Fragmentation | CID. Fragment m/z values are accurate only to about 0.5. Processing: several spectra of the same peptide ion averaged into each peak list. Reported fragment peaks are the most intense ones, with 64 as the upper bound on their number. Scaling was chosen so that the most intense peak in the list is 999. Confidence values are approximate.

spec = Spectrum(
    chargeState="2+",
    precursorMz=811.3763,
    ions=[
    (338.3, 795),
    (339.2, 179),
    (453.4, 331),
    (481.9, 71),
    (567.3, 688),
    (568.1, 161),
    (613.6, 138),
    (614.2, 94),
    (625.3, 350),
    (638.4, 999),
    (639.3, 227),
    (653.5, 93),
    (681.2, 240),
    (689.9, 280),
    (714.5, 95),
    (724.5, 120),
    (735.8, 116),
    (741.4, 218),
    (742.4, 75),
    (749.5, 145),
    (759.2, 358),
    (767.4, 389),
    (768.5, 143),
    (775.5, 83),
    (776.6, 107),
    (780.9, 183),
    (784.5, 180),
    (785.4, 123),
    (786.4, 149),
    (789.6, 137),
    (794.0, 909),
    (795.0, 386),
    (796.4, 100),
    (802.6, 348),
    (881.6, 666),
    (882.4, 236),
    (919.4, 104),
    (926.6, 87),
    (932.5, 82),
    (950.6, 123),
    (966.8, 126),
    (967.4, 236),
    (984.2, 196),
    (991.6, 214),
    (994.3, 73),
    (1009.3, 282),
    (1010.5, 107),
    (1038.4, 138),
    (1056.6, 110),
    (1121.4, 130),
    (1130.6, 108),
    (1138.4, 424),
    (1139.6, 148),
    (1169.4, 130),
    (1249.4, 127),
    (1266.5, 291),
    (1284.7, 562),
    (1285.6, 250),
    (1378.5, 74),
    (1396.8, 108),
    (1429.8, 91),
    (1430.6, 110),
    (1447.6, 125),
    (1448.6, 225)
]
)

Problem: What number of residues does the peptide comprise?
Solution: 13 amino acid residues.

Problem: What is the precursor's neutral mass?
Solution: The m/z less the proton mass (1.00728), all multiplied by 2, is 1620.738 Da.

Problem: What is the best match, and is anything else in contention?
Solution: LLEQEQNEANDYR, almost certain, 99%

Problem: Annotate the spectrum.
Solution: 338.3 (y2) | 453.4 (y3) | 567.3 (y4) | 638.4 (y5) | 767.4 (y6) | 881.6 (y7) | 1009.3 (y8) | 1138.4 (y9) | 1266.5 (y10) | 613.6 (b5) | 741.4 (b6) | 1169.4 (b10) | 1284.7 (b11) | 1447.6 (b12) | 1378.5 (y11-NH3) | 724.5 (b6-NH3) | 967.4 (b8-NH3) | 1429.8 (b12-H2O) | 1430.6 (b12-NH3) | 802.6 (prec-H2O^2+) | 639.3 (y5 iso1) | 742.4 (b6 iso1) | 768.5 (y6 iso1) | 882.4 (y7 iso1) | 1139.6 (y9 iso1) | 1285.6 (b11 iso1)

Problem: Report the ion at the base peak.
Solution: The m/z 638.4 peak is y5, meaning the last 5 residues (ANDYR), charge 1+.

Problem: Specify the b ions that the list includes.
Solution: b5, b6, b10, b11 and b12.